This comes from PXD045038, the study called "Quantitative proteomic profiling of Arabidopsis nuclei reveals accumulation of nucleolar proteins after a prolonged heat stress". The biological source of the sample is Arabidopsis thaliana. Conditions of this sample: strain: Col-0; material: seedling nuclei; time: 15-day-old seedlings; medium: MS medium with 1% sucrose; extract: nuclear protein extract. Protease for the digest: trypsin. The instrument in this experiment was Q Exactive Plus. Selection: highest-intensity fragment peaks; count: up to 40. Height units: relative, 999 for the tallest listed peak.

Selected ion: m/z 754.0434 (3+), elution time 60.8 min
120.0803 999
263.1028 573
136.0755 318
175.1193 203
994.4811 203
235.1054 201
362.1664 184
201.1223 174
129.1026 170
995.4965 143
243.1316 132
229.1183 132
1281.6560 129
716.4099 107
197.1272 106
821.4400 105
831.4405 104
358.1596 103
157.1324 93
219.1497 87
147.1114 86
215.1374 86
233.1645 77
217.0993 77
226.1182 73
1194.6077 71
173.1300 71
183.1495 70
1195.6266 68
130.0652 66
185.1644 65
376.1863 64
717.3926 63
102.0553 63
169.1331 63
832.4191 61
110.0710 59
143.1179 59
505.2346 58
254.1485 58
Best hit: FDVFDLELSSIYDNGELKR 90%
Modified residues: none
Chemical formula: C102H154N24O34
Theoretical neutral mass: 2259.1059 Da
Precursor mass error: +1.1 ppm
Intensity explained: 66%
Cleavages seen: 8 of 18
Neutral mass: 2259.108 Da
Residues the ladder does not order: F1-D2, F4-L8, S10-I11, N14-K18
Fragment annotation:
y1 175.1193
y6 716.4099
y7 831.4405
y8 994.4811
y10 1194.6077
y11 1281.6560
b2 263.1028
b3 362.1664
a2 235.1054
int. LS-CO 173.1300
int. LS 201.1223
int. DL 229.1183
int. DLE 358.1596
int. FDL 376.1863
imm. E 102.0553
imm. F 120.0803
imm. Y 136.0755